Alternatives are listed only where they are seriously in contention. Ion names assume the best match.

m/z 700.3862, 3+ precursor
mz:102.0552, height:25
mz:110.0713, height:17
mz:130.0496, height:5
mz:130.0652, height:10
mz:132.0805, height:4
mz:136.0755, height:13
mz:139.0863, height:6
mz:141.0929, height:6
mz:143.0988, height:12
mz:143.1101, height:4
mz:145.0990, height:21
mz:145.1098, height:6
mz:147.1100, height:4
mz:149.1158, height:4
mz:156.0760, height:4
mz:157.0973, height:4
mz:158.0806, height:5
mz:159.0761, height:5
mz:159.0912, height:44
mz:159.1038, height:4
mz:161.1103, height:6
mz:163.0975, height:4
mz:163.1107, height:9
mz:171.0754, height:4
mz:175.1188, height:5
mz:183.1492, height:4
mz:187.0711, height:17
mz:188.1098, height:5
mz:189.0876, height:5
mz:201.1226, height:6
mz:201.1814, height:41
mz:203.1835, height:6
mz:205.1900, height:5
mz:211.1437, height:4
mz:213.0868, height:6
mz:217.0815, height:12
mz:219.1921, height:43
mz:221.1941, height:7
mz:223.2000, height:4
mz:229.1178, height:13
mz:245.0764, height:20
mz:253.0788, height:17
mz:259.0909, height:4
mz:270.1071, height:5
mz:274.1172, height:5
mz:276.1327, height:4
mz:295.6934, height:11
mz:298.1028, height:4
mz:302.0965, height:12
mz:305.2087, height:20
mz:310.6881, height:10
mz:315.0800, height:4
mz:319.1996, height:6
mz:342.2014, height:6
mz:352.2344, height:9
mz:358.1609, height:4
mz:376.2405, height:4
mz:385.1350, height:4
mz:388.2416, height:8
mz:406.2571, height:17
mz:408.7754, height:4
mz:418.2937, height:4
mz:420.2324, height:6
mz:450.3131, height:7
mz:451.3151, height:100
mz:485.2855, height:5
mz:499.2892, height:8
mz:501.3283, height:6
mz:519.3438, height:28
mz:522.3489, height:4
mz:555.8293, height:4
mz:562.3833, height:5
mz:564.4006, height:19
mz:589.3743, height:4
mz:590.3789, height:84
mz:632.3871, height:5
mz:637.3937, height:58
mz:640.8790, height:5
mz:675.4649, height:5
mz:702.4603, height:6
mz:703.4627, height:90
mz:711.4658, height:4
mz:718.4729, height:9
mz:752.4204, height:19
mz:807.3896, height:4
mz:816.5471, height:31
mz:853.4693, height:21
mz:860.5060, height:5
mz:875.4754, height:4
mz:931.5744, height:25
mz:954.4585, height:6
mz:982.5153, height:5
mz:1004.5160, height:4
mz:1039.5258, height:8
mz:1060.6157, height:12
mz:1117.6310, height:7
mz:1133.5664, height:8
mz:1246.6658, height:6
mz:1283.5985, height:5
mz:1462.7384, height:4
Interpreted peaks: y1 +K(+304.21) = 451.3151, y2 +W = 637.3937, y2(2+) = 319.1996, y3 +D = 752.4204, y4 +T = 853.4693, y5 +E = 982.5153, y6 +G = 1039.5258, y8 +DE = 1283.5985, b1 +(+304.21)-T = 406.2571, b2 +L = 519.3438, b3 +A = 590.3789, b4 +L = 703.4627, b5 +I = 816.5471, b6 +D = 931.5744, b7 +E = 1060.6157, b8 +G = 1117.6310, b9 +E = 1246.6658, b11 +TD = 1462.7384, y2-NH3(2+) = 310.6881, b2-H2O = 501.3283, a3 = 562.3833, a4 = 675.4649, EG-CO internal = 159.0761, EG internal = 187.0711, TD-CO internal = 189.0876, ID-CO internal = 201.1226, TD internal = 217.0815, ID internal = 229.1178, DE internal = 245.0764, DEG internal = 302.0965, LID internal = 342.2014, IDE internal = 358.1609, imm(E) = 102.0552, imm(W) = 159.0912, cleaved tag = 305.2087
Candidates: {"(+304.21)-TLALIDEGETDWK(+304.21)": "very high"}
PTMs: an iTRAQ 8-plex tag on the N-terminus and an iTRAQ 8-plex tag on K13 | Theoretical neutral mass: 2098.1408 Da | Backbone bonds with an ion: 12 of 12 | Residues the ladder does not order: none

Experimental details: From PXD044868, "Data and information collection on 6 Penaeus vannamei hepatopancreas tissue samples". The specimen is from Penaeus vannamei. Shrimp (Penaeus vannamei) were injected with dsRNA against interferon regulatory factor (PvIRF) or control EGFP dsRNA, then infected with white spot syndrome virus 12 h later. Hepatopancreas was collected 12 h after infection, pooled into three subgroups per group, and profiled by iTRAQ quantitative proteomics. Recorded for this sample: material: hepatopancreas; treatment: white spot syndrome virus infection; time: 12 h post infection. Cleavage enzyme: trypsin. These spectra were measured on Q Exactive HF.